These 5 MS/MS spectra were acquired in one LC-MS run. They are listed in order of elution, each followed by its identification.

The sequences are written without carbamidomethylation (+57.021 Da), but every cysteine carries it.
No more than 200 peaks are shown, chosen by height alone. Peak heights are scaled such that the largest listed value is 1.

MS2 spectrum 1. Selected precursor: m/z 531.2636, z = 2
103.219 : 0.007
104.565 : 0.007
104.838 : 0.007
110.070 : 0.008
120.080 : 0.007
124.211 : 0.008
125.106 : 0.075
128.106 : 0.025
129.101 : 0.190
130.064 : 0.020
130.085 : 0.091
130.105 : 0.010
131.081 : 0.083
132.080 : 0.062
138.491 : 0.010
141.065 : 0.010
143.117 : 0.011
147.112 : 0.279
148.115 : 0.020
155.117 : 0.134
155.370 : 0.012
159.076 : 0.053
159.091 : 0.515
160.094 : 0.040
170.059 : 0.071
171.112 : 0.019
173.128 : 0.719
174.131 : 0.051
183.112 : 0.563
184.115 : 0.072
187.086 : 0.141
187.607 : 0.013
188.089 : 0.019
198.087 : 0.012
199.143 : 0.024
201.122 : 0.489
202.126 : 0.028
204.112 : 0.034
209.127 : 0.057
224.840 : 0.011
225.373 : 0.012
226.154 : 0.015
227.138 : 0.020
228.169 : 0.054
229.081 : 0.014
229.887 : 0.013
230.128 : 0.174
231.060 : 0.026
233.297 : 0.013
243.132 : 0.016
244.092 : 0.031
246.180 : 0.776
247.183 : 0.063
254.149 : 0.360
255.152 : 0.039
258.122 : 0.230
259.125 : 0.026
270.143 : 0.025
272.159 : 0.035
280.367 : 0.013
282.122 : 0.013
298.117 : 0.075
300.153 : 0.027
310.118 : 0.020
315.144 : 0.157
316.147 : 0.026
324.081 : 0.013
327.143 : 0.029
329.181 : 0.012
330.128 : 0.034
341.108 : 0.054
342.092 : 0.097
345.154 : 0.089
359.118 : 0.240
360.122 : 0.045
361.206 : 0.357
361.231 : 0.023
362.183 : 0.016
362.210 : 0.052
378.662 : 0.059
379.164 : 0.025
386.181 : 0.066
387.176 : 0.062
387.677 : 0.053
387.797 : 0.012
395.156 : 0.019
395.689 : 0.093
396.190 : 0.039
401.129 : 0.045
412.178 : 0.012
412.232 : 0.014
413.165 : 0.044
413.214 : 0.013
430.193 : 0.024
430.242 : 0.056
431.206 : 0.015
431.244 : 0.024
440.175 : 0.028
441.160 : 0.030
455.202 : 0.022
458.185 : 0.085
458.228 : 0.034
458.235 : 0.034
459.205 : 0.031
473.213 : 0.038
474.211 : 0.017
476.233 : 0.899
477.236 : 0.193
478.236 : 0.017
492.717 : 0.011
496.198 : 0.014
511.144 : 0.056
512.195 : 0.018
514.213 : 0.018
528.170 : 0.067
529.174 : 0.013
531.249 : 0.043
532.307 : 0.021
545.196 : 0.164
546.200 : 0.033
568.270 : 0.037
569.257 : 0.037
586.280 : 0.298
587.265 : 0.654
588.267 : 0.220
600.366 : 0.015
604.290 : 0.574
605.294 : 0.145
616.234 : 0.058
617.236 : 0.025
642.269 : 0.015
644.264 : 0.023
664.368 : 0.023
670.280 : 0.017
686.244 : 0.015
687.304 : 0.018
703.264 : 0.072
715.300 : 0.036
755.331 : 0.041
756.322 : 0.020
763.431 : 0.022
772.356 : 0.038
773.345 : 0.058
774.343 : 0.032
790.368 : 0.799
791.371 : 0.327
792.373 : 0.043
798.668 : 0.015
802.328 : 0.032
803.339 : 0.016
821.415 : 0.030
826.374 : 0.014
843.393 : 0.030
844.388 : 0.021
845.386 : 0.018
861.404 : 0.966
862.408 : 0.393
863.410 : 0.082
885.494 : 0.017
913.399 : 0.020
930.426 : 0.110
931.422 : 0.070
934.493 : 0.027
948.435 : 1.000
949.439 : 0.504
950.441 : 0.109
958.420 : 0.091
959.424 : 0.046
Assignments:
y1 +K: 147.112
y2 +V: 246.180
y3 +D: 361.206
y4 +N(+0.98): 476.233
y5 +Q: 604.290
y6 +W: 790.368
y6²⁺: 395.689
y7 +A: 861.404
y7²⁺: 431.206
y8 +S: 948.435
b2 +LS: 201.122
b3 +A: 272.159
b4 +W: 458.235
y1-H2O: 129.101
y1-NH3: 130.085
y2-H2O: 228.169
y4-NH3: 459.205
y5-H2O: 586.280
y5-NH3: 587.265
y6-H2O: 772.356
y6-NH3: 773.345
y6-NH3²⁺: 387.176
y7-H2O: 843.393
y8-H2O: 930.426
b2-H2O: 183.112
b3-H2O: 254.149
a2: 173.128
a4: 430.242
internal SA-CO: 131.081
internal SA-H2O: 141.065
internal SA: 159.076
internal AW-CO: 230.128
internal N(+0.98)D: 231.060
internal QN(+0.98): 244.092
internal AW: 258.122
internal WQ: 315.144
internal SAW-H2O: 327.143
internal N(+0.98)DV: 330.128
internal SAW: 345.154
internal QN(+0.98)D: 359.118
internal AWQ: 386.181
internal QN(+0.98)DV: 458.185
internal SAWQ: 473.213
internal WQN(+0.98)D: 545.196
immonium W: 159.091
y1-H2O iso1: 130.105
y1 iso1: 148.115
immonium W iso1: 160.094
a2 iso1: 174.131
b2-H2O iso1: 184.115
b2 iso1: 202.126
y2 iso1: 247.183
b3-H2O iso1: 255.152
internal AW iso1: 259.125
internal WQ iso1: 316.147
internal QN(+0.98)D iso1: 360.122
y3 iso1: 362.210
y6-NH3²⁺ iso1: 387.677
y6²⁺ iso1: 396.190
a4 iso1: 431.244
y4 iso1: 477.236
y4 iso2: 478.236
internal WQN(+0.98)D iso1: 546.200
y5-NH3 iso1: 588.267
y5 iso1: 605.294
y6-NH3 iso1: 774.343
y6 iso1: 791.371
y6 iso2: 792.373
y7 iso1: 862.408
y7 iso2: 863.410
y8-H2O iso1: 931.422
y8 iso1: 949.439
y8 iso2: 950.441
Proposed sequence: LSAWQN(+0.98)DVK (0.99)

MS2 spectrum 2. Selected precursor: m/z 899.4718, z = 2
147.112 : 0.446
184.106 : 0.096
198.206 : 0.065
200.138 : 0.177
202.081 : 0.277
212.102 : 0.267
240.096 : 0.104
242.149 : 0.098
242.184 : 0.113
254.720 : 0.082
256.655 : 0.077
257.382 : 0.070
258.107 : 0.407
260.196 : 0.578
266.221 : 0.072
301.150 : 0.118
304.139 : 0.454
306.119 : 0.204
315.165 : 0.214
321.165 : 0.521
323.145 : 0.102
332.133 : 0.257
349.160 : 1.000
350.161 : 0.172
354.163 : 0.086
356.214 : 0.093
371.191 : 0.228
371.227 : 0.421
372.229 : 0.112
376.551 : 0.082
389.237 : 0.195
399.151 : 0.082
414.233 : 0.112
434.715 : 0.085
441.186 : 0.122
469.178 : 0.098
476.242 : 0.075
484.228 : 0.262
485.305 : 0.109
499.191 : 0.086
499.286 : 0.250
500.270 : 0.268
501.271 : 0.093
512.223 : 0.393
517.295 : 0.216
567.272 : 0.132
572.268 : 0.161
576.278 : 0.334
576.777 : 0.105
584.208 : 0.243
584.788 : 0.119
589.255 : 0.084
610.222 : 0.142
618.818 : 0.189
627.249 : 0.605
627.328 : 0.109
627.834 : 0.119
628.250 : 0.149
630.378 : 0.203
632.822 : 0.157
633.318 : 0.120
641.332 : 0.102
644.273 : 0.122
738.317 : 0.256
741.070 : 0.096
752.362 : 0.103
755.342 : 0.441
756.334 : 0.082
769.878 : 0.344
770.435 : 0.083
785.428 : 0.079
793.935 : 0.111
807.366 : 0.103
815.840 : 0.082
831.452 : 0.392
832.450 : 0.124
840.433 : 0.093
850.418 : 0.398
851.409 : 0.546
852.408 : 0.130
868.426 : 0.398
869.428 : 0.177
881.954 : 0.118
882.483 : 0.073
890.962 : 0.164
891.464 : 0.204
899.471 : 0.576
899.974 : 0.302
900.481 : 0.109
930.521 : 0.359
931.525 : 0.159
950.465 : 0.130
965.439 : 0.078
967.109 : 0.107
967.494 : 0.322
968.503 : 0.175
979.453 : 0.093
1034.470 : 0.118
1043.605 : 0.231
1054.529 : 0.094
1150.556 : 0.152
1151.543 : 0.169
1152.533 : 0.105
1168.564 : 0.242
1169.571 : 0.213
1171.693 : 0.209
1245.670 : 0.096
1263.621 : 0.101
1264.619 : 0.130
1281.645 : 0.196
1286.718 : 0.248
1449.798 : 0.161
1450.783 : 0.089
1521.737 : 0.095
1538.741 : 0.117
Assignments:
y1 +K: 147.112
y2 +I: 260.196
y3 +E: 389.237
y4 +Q: 517.295
y5 +I: 630.378
y7 +SN: 831.452
y8 +V: 930.521
y9 +I: 1043.605
y10 +K: 1171.693
y11 +D: 1286.718
y12 +Y: 1449.798
b2 +(+26.02)-QG: 212.102
b3 +H: 349.160
b4 +Y: 512.223
b5 +D: 627.249
b6 +K: 755.342
b7 +I: 868.426
b7²⁺: 434.715
b8 +V: 967.494
b9 +S: 1054.529
b10 +N: 1168.564
b10²⁺: 584.788
b11 +I: 1281.645
b11²⁺: 641.332
b13 +QE: 1538.741
b13²⁺: 769.878
y2-H2O: 242.184
y3-H2O: 371.227
y4-H2O: 499.286
y4-NH3: 500.270
b3-NH3: 332.133
b5-NH3: 610.222
b6-NH3: 738.317
b7-H2O: 850.418
b8-NH3: 950.465
b10-H2O: 1150.556
b10-NH3: 1151.543
b10-NH3²⁺: 576.278
b11-NH3: 1264.619
b11-NH3²⁺: 632.822
b13-NH3: 1521.737
a2: 184.106
a3: 321.165
a4: 484.228
a7: 840.433
p-NH3²⁺: 890.962
p²⁺: 899.471
internal SN: 202.081
internal QE-H2O: 240.096
internal IQ: 242.149
internal QE: 258.107
internal VSN: 301.150
internal SNI: 315.165
internal IQE: 371.191
internal IVSN: 414.233
b3 iso1: 350.161
y3-H2O iso1: 372.229
y4-NH3 iso1: 501.271
b10-NH3²⁺ iso1: 576.777
b5 iso1: 628.250
y7 iso1: 832.450
b7 iso1: 869.428
p-NH3²⁺ iso1: 891.464
p²⁺ iso1: 899.974
p²⁺ iso2: 900.481
y8 iso1: 931.525
b8 iso1: 968.503
b10 iso1: 1169.571
Proposed sequence: (+26.02)-QGHYDKIVSNIQEIK (0.85)

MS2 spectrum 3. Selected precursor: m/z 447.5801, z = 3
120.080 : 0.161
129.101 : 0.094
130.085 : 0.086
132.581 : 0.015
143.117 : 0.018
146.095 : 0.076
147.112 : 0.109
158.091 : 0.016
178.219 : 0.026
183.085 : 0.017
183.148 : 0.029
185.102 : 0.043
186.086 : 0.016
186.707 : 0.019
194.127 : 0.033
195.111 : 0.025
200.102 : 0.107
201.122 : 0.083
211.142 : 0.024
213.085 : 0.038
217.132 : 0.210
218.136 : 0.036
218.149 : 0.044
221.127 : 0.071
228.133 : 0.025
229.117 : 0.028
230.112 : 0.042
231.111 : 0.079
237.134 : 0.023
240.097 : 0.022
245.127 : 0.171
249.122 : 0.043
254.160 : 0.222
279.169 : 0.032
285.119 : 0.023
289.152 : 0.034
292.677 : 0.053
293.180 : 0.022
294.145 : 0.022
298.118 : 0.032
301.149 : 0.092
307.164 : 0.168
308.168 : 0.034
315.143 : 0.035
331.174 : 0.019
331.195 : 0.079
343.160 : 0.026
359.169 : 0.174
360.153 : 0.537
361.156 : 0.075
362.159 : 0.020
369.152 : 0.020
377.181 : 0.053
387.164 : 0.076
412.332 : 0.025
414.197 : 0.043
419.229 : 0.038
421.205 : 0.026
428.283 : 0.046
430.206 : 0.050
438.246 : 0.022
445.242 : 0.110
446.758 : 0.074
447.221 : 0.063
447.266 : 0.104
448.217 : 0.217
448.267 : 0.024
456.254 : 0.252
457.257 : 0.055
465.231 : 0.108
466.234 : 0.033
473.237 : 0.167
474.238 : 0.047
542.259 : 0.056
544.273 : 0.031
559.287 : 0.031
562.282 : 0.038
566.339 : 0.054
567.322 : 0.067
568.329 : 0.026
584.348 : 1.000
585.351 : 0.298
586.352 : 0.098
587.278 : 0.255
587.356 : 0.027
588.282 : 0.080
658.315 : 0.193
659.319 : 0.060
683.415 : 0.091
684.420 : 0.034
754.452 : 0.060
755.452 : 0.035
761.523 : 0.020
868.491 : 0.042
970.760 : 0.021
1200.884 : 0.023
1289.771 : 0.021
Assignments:
y1 +K: 147.112
y3 +PS: 331.195
y5 +PR: 584.348
y5²⁺: 292.677
y6 +V: 683.415
y7 +A: 754.452
y8 +N: 868.491
b2 +(+26.02)-FA: 245.127
b3 +D: 360.153
b4 +L: 473.237
b5 +N: 587.278
b6 +A: 658.315
y1-H2O: 129.101
y1-NH3: 130.085
y5-H2O: 566.339
y5-NH3: 567.322
a1: 146.095
a2: 217.132
a4: 445.242
a5: 559.287
internal NA-CO: 158.091
internal NA: 186.086
internal DL-CO: 201.122
internal LN: 228.133
internal DL: 229.117
internal PR: 254.160
internal DLN: 343.160
internal ADLN: 414.197
internal PRPS: 438.246
immonium F: 120.080
a2 iso1: 218.136
y5²⁺ iso1: 293.180
b3 iso1: 361.156
b3 iso2: 362.159
b4 iso1: 474.238
y5-NH3 iso1: 568.329
y5 iso1: 585.351
y5 iso2: 586.352
y5 iso3: 587.356
b5 iso1: 588.282
b6 iso1: 659.319
y6 iso1: 684.420
y7 iso1: 755.452
Proposed sequence: (+26.02)-FADLNAVPRPSK (0.90)

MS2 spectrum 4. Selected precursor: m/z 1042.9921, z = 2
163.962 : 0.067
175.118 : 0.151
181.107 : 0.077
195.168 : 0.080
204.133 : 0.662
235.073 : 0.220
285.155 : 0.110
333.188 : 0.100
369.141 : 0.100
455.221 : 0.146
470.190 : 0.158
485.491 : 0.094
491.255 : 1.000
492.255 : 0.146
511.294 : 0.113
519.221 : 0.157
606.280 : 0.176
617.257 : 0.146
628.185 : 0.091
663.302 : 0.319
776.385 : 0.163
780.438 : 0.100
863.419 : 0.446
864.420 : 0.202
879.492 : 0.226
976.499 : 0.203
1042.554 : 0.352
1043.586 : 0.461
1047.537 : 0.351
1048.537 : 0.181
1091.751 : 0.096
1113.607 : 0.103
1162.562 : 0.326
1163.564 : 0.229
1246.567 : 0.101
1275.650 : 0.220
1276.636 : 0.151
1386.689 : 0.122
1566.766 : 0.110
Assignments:
y1 +R: 175.118
y3 +AS: 333.188
y5 +GT: 491.255
y6 +N(+0.98): 606.280
y7 +G: 663.302
y8 +I: 776.385
y9 +S: 863.419
y10 +I: 976.499
y11 +A: 1047.537
y12 +D: 1162.562
y13 +I: 1275.650
y15 +YQ: 1566.766
b2 +SM(+15.99): 235.073
b5 +VNA: 519.221
y14-NH3: 1386.689
b5-CH4SO: 455.221
internal VNA: 285.155
y5 iso1: 492.255
y9 iso1: 864.420
y11 iso1: 1048.537
y12 iso1: 1163.564
Proposed sequence: SM(+15.99)VNAYQIDAISIGN(+0.98)GTASR (0.99)

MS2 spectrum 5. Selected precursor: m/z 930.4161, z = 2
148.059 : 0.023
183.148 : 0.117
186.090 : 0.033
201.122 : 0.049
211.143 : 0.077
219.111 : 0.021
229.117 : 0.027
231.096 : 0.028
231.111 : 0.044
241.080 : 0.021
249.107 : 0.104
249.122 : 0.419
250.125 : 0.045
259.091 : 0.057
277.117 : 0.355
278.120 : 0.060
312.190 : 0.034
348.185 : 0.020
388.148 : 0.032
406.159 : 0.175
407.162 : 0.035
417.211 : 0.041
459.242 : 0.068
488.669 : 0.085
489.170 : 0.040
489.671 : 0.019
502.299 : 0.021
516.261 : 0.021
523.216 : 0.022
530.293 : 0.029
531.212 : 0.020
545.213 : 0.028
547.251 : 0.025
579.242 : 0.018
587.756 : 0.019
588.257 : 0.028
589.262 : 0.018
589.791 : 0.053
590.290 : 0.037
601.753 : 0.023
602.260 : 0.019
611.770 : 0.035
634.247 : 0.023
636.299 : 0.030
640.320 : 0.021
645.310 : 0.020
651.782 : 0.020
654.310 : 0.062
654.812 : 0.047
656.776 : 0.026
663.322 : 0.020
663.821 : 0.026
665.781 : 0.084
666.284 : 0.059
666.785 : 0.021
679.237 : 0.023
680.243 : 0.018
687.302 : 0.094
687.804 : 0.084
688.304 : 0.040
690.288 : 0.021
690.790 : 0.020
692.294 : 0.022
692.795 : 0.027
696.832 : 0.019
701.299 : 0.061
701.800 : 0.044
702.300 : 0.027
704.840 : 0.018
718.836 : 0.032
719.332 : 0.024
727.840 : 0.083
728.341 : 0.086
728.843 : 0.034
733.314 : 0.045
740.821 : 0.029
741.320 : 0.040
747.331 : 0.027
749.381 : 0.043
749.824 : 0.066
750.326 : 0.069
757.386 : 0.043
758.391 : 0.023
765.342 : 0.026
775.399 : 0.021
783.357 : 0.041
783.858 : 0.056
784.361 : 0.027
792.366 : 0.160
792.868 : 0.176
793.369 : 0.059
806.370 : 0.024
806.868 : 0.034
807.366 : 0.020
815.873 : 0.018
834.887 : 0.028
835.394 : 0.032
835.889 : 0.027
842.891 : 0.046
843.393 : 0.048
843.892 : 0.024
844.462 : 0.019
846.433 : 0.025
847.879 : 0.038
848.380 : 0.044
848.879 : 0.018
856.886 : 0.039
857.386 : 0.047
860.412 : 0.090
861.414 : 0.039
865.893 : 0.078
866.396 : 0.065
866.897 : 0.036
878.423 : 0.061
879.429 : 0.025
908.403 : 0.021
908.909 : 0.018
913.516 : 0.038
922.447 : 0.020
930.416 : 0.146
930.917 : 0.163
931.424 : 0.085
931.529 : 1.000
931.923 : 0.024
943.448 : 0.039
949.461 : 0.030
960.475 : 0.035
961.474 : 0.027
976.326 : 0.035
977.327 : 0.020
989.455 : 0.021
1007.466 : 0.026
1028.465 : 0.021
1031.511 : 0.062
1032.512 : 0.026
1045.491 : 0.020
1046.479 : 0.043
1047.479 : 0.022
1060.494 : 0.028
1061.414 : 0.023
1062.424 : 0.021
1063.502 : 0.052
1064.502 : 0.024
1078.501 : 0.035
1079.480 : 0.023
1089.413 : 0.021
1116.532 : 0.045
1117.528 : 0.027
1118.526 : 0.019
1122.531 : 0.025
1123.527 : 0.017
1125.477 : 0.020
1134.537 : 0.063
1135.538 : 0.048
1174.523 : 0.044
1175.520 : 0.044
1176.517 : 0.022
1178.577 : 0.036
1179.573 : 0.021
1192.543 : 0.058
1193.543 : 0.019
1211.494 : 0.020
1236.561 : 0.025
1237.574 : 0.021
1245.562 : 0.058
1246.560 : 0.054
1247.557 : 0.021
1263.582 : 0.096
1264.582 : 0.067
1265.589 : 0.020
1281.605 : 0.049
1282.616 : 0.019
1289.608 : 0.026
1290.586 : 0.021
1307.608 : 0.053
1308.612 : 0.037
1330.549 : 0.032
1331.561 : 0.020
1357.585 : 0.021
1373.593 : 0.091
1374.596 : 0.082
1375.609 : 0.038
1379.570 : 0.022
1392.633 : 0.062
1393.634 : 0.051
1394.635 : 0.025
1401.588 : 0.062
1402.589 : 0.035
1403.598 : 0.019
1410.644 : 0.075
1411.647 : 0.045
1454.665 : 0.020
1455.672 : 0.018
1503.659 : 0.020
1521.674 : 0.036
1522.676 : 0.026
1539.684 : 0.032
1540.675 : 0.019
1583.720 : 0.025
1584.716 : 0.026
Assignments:
y1 +E: 148.059
y2 +T: 249.107
y4 +PI: 459.242
y11: 1122.531
y12 +N: 1236.561
y13 +A: 1307.608
y14 +F: 1454.665
y15 +E: 1583.720
b2 +FE: 277.117
b3 +E: 406.159
b8: 976.326
b9 +I: 1089.413
b12 +LAG: 1330.549
b13 +A: 1401.588
y2-H2O: 231.096
y7-H2O: 640.320
y13-H2O: 1289.608
y13-NH3: 1290.586
b3-H2O: 388.148
a2: 249.122
a9: 1061.414
a13: 1373.593
p²⁺: 930.416
internal PIT: 312.190
a2 iso1: 250.125
b2 iso1: 278.120
b3 iso1: 407.162
p²⁺ iso1: 930.917
p²⁺ iso2: 931.424
p²⁺ iso3: 931.923
b8 iso1: 977.327
a9 iso1: 1062.424
y11 iso1: 1123.527
y12 iso1: 1237.574
y13 iso1: 1308.612
b12 iso1: 1331.561
a13 iso1: 1374.596
a13 iso2: 1375.609
b13 iso1: 1402.589
b13 iso2: 1403.598
y14 iso1: 1455.672
y15 iso1: 1584.716
Proposed sequence: FEEFANAEILAGAPITE with a calcium ion in place of two protons (+37.947 Da) (unlocalised) (0.90)

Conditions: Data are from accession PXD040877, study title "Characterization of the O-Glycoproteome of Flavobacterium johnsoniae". The sample was taken from Flavobacterium johnsoniae UW101. Sample conditions: strain: UW101; material: soluble fraction; extract: SDS-PAGE gel bands, trypsin digest. Enzyme: trypsin. MS used: Orbitrap Fusion Lumos.